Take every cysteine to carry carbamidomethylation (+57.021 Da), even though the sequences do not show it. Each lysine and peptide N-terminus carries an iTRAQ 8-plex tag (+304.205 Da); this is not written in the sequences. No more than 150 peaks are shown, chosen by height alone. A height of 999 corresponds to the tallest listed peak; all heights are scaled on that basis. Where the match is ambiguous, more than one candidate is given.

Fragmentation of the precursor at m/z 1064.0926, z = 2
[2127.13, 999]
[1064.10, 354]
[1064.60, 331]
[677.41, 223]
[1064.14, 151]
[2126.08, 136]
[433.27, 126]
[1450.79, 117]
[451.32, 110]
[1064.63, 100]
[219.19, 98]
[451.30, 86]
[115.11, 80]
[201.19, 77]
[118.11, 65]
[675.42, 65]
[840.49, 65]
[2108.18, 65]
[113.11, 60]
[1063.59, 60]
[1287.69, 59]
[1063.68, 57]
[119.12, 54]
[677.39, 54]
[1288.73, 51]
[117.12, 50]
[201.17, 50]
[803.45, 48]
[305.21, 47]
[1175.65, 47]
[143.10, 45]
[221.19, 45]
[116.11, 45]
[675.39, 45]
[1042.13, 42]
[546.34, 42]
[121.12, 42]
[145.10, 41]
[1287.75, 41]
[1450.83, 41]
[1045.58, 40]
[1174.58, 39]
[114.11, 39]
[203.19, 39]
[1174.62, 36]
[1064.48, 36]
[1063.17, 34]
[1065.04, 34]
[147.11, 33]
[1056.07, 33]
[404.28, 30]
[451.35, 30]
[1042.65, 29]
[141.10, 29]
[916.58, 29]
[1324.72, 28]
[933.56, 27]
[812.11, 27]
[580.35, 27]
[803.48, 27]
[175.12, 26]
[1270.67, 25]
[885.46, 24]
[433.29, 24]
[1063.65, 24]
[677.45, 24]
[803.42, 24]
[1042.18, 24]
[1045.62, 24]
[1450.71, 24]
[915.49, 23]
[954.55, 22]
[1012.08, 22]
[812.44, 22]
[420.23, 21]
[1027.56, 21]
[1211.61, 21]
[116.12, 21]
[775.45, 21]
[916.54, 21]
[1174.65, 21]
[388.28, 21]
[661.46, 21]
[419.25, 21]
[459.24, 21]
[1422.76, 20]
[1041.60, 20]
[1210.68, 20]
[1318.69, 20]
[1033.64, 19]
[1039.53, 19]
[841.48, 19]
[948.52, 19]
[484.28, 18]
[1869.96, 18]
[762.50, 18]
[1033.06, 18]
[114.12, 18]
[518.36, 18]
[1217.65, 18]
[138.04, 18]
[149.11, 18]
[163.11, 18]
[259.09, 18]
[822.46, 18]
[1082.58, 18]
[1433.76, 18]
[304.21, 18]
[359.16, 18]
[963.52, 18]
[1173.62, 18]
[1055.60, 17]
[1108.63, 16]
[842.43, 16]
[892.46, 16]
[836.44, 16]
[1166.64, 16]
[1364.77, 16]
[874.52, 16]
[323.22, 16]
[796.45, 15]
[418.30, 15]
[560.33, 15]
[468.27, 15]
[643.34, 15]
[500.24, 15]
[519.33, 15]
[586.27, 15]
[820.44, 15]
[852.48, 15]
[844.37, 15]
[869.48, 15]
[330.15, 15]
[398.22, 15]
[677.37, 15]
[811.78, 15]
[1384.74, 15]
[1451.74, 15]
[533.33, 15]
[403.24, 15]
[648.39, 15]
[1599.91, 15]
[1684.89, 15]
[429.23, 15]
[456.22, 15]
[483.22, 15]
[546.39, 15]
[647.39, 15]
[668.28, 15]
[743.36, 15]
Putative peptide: QIEQLEELYPEK
Confidence in the match: 99%
Other candidates: none close
Molecular formula: C82[13C]14H155N21[15N]2O30
Error: -0.7 ppm
Share of listed intensity explained: 25%
Backbone bonds with an ion: 10 of 11
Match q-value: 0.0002
Residues the ladder does not order: I2-E3
Identified fragments: 677.41 (y3), 433.27 (b1), 1450.79 (b9), 451.32 (y1), 115.11 (reporter), 118.11 (reporter), 840.49 (y4), 113.11 (reporter), 1287.69 (b8), 119.12 (reporter), 117.12 (reporter), 803.45 (b4), 305.21 (tag ion), 116.11 (reporter), 675.39 (b3), 121.12 (reporter), 1045.58 (b6), 114.11 (reporter), 1174.62 (b7), 1324.72 (y8), 580.35 (y2), 1270.67 (b8-NH3), 1027.56 (b6-H2O), 116.12 (reporter), 916.54 (b5), 841.48 (y4 isotope), 114.12 (reporter), 518.36 (a2), 822.46 (y4-H2O), 1082.58 (y6), 1433.76 (b9-NH3), 647.39 (a3)

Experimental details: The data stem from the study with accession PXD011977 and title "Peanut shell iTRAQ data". The sample under study is from Arachis hypogaea. Sample conditions: run type: fraction series; material: shell; extract: high-pH reversed-phase peptide fraction; itraq channels: mixed treatment conditions. Proteins were subjected to digestion with trypsin. Analysis was carried out on TripleTOF 5600.